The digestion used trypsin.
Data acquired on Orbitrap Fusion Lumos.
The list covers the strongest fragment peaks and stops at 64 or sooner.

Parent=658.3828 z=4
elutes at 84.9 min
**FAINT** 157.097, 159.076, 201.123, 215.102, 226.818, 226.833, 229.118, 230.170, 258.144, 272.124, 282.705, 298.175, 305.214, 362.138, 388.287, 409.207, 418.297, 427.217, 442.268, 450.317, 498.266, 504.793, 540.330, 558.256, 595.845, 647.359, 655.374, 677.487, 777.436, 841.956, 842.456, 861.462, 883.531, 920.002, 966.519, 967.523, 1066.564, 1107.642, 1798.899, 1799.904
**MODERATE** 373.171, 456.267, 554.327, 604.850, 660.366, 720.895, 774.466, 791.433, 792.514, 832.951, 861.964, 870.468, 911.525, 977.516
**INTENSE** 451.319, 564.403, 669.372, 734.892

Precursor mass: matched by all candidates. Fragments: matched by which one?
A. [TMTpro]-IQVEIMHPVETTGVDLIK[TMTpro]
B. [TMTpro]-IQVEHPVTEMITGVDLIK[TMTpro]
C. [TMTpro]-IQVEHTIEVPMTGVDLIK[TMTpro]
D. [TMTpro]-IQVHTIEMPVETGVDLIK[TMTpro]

Candidate B. Tally of matched b and y ions: 12 for A, 20 for B, 14 for C and 13 for D.

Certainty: firm
Annotated peaks:
y1	451.319
y2	564.403
y2(2+)	282.705
y3	677.487
y4	792.514
b1	418.297
b4	774.466
b5	911.525
b5(2+)	456.267
b6(2+)	504.793
b7	1107.642
b7(2+)	554.327
b8(2+)	604.850
b9(2+)	669.372
b10(2+)	734.892
b11(2+)	791.433
b12(2+)	841.956
b13(2+)	870.468
b14(2+)	920.002
b15(2+)	977.516
b8-18(2+)	595.845
b9-18(2+)	660.366
b12-18(2+)	832.951
b13-18(2+)	861.462
a5	883.531
internal-GV	157.097
internal-TG	159.076
internal-VT	201.123
internal-VD	215.102
internal-VE	229.118
internal-TGV	258.144
internal-GVD	272.124
internal-PVT	298.175
internal-TEM	362.138
internal-TGVD	373.171
internal-PVTE	427.217
internal-PVTEM	558.256
intact tag	305.214
b12(2+)+i	842.456
b13-18(2+)+i	861.964